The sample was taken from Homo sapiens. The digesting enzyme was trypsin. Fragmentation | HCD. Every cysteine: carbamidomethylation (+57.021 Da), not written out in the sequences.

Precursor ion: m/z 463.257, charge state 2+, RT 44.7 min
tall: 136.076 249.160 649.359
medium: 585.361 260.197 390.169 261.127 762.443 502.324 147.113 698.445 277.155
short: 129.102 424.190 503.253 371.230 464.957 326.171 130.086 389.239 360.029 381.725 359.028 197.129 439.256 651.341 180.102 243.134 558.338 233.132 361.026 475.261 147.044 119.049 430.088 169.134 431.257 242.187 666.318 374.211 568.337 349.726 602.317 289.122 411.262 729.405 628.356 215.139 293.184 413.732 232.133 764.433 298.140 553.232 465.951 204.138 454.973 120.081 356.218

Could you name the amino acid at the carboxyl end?
That is lysine (K).

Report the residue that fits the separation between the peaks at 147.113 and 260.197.
Delta = 113.084; match: leucine or isoleucine (L/I) (residue mass 113.084).

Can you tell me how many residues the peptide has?
Number of residues: 7.

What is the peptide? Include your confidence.
YIM[Oxidation]LEIK
Confidence in the match: confident
Also possible: none close

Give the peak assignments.
y1-H2O 129.102, y1-NH3 130.086, immonium Y 136.076, y1 147.113, LE-CO internal 215.139, IM[Oxidation]-CO internal 233.132, y2-H2O 242.187, LE internal 243.134, a2 249.160, y2 260.197, IM[Oxidation] internal 261.127, b2 277.155, y6-CH4SO^2 349.726, LEI internal 356.218, y3-H2O 371.230, IM[Oxidation]L internal 374.211, y6^2 381.725, y3 389.239, M[Oxidation]LE internal 390.169, b3 424.190, prec-CH4SO^2 431.257, y4 502.324, IM[Oxidation]LE internal 503.253, y5-CH4SO 585.361, b5-CH4SO 602.317, y5 649.359, b5 666.318, y6-CH4SO 698.445, y6 762.443

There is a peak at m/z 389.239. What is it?
m/z 389.239 is labelled y3, which refers to the last 3 residues (EIK), charge 1+.